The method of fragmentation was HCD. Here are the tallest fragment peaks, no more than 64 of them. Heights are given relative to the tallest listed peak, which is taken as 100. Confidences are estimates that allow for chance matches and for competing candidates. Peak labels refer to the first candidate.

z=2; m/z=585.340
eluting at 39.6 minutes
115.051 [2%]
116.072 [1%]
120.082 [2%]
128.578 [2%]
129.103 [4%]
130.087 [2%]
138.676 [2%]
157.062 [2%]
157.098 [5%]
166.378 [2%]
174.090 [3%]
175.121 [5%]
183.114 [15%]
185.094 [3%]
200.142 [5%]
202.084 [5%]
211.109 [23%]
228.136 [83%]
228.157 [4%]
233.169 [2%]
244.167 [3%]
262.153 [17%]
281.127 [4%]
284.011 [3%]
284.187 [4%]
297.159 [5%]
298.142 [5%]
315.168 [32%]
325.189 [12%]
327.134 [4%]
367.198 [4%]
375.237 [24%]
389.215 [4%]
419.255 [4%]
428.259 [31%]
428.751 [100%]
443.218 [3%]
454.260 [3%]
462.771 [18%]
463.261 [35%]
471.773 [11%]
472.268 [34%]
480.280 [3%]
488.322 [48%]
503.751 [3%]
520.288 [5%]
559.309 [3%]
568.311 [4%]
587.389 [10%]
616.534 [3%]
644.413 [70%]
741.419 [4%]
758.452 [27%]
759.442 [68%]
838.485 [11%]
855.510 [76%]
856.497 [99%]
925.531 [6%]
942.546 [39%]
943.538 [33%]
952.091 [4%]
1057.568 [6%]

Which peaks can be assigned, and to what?
- 228.136: b2
- 855.510: y8
- 644.413: y6
- 488.322: y4
- 942.546: y9
- 463.261: y9-17^2
- 315.168: b3
- 428.259: y8^2
- 758.452: y7
- 375.237: y3
- 211.109: b2-17
- 462.771: y9-18^2
- 262.153: y2
- 838.485: y8-17
- 471.773: y9^2
- 587.389: y5
- 157.098: internal GV
- 202.084: internal NS
- 298.142: b3-17
- 297.159: b3-18
- 175.121: y1
- 200.142: a2
- 520.288: y10-17^2
- 129.103: internal GV-28
- 419.255: y8-18^2
- 185.094: internal SP
- 174.090: internal NS-28

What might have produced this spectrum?
LNSPNGVLLSR
Estimated probability: 0.99